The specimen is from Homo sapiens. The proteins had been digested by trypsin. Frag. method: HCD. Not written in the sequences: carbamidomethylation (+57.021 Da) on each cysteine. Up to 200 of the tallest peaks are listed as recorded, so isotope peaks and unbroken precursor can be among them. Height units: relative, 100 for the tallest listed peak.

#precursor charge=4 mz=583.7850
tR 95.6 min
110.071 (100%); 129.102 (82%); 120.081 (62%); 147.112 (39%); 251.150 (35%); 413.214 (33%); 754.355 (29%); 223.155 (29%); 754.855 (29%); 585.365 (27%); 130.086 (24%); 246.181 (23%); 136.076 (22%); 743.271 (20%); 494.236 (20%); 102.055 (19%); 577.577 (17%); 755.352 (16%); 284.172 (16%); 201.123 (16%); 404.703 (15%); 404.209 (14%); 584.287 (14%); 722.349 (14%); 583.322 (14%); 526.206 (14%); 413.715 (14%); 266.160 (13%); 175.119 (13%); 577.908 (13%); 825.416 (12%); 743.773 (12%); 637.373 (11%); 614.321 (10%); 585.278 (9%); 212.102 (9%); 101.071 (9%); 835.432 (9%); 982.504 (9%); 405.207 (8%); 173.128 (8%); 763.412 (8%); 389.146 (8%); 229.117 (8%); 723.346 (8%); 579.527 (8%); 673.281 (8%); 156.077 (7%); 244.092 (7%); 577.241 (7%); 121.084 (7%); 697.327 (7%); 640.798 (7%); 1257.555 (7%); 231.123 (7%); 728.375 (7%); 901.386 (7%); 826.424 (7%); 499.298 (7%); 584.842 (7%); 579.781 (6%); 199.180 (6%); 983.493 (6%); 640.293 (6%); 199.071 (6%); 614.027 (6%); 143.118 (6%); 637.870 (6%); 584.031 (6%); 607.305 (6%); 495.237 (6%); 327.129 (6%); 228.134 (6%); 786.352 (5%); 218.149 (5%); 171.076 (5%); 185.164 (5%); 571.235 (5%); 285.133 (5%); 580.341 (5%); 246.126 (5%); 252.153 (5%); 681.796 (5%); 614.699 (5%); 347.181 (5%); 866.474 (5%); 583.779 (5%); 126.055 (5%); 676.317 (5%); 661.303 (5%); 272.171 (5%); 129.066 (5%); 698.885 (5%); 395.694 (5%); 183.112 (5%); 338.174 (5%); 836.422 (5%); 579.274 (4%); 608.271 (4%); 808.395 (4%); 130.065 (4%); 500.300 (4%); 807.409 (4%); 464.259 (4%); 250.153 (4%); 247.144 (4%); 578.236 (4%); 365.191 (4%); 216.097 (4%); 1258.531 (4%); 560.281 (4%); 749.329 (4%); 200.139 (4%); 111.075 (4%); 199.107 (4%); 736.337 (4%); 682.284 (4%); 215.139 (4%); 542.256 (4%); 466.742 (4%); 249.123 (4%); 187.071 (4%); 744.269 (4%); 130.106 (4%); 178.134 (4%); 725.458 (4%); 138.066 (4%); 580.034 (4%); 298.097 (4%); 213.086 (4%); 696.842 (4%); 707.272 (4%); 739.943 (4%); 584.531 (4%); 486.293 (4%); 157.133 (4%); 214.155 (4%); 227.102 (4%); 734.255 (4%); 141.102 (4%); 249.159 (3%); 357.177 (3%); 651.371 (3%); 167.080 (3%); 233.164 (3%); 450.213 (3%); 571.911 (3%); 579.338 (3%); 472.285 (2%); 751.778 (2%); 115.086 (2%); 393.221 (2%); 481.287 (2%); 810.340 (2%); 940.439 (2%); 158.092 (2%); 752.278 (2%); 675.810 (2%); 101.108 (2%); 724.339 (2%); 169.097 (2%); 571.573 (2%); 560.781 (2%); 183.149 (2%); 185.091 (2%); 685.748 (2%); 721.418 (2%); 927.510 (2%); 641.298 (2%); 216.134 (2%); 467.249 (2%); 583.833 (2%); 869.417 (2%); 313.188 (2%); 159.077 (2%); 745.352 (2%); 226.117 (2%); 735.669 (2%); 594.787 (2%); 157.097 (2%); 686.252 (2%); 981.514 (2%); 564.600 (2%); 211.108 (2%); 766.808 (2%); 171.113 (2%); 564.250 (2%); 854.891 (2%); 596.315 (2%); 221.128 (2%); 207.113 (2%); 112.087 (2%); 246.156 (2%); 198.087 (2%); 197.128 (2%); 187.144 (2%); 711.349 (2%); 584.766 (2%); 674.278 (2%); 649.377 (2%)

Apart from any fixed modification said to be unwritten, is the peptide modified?
Modifications to report: none.

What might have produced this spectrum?
1. HLNEIDLFHCIDPNDSKHK [0.99]

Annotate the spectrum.
101.108	immonium K
102.055	immonium E
110.071	immonium H
111.075	immonium H iso1
120.081	immonium F
121.084	immonium F iso1
129.102	y1-H2O
130.086	y1-NH3
130.106	y1-H2O iso1
147.112	y1
185.091	int DP-CO
200.139	int LN-CO
201.123	int ID-CO
212.102	int PN
213.086	int DP
216.097	int NE-CO
216.134	int SK
223.155	a2
228.134	int LN
229.117	int ID
244.092	int NE
250.153	y4(2+)
251.150	b2
252.153	b2 iso1
266.160	y2-H2O
284.172	y2
285.133	int FH
298.097	int HC
327.129	int DPN
347.181	b3-H2O
357.177	int LNE
365.191	b3
389.146	int CID
404.209	y7-H2O(2+)
404.703	y7-NH3(2+)
405.207	y7-NH3(2+) iso1
413.214	y7(2+)
413.715	y7(2+) iso1
481.287	y4-H2O
494.236	b4
495.237	b4 iso1
499.298	y4
500.300	y4 iso1
526.206	int HCID
542.256	int PNDSK
560.281	b9(2+)
560.781	b9(2+) iso1
579.274	precursor-H2O(4+)
579.527	precursor-NH3(4+)
579.781	precursor-NH3(4+) iso1
580.034	precursor-NH3(4+) iso2
583.779	precursor(4+)
584.031	precursor(4+) iso1
584.287	precursor(4+) iso2
596.315	y5-H2O
614.321	y5
640.293	b10(2+)
640.798	b10(2+) iso1
641.298	b10(2+) iso2
675.810	y11(2+)
696.842	b11(2+)
711.349	y6-NH3
722.349	b6
723.346	b6 iso1
728.375	y6
745.352	b12-H2O(2+)
754.355	b12(2+)
754.855	b12(2+) iso1
755.352	b12(2+) iso2
807.409	y7-H2O
808.395	y7-NH3
825.416	y7
826.424	y7 iso1
835.432	b7
854.891	y14-NH3(2+)
940.439	y8
982.504	b8

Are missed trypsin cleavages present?
Missed sites: 1, after K17.